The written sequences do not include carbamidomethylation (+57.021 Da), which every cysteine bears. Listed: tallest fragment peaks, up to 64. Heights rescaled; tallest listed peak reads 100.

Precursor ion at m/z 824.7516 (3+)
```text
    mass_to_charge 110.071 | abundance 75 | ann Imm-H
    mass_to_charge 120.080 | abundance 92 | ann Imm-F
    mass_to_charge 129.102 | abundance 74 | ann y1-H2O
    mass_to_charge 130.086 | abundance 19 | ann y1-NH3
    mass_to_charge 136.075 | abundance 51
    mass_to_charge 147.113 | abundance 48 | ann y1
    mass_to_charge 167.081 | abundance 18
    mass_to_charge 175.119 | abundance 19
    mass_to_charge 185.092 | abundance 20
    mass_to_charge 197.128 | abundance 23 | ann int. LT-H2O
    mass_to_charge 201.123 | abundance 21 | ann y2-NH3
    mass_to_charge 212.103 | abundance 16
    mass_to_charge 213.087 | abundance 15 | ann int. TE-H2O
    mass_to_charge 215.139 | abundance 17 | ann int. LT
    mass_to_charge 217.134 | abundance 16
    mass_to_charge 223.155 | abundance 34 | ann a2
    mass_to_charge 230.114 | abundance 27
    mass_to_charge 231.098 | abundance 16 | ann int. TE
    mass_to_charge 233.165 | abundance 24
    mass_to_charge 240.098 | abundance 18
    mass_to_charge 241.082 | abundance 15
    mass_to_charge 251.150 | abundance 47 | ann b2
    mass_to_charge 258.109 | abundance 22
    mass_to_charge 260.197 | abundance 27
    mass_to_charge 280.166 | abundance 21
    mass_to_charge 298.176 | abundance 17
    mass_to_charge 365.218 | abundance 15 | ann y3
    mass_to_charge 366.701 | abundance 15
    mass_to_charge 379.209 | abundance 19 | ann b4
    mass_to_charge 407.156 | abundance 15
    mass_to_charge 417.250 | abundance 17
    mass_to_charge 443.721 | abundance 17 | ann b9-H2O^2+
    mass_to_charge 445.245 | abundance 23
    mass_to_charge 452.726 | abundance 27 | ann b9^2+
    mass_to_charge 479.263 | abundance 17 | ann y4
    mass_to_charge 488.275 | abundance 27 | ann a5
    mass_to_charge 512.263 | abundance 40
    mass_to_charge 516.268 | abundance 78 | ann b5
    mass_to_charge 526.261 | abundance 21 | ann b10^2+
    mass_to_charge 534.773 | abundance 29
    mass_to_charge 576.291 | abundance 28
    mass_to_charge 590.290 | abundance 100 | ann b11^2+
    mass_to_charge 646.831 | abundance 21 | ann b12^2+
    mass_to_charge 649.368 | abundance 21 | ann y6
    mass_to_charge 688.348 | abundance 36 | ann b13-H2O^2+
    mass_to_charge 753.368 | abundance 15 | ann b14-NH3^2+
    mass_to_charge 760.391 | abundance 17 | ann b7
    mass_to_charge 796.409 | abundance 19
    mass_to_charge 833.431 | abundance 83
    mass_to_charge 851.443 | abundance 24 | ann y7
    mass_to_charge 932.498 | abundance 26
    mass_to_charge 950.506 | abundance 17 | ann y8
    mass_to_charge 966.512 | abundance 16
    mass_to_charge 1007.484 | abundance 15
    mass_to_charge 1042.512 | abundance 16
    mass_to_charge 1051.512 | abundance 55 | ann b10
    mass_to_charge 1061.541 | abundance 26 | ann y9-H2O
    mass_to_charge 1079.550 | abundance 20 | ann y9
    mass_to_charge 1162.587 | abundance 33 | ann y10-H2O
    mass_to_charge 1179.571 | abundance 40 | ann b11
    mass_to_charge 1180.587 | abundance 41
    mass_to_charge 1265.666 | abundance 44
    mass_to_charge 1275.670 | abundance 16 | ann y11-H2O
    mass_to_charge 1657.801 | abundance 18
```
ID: HLGAHPFSGFQLTEVW[+15.9949]GLNFAK 45%; HLGAHPFSGFQITEVW[+15.9949]GLNFAK 45%
Measured neutral mass: 2471.233 Da

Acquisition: Derived from Prevotella intermedia ATCC 25611 = DSM 20706. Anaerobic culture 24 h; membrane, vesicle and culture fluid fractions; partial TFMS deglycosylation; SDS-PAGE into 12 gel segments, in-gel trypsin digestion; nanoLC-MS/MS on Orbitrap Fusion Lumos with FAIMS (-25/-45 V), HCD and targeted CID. Experimental condition: strain: ATCC 25611; medium: brain-heart infusion and tryptic soy broth with hemin, vitamin K and cysteine; time: 24 h growth. Digestion enzyme: trypsin. The measurements were made on Orbitrap Fusion Lumos.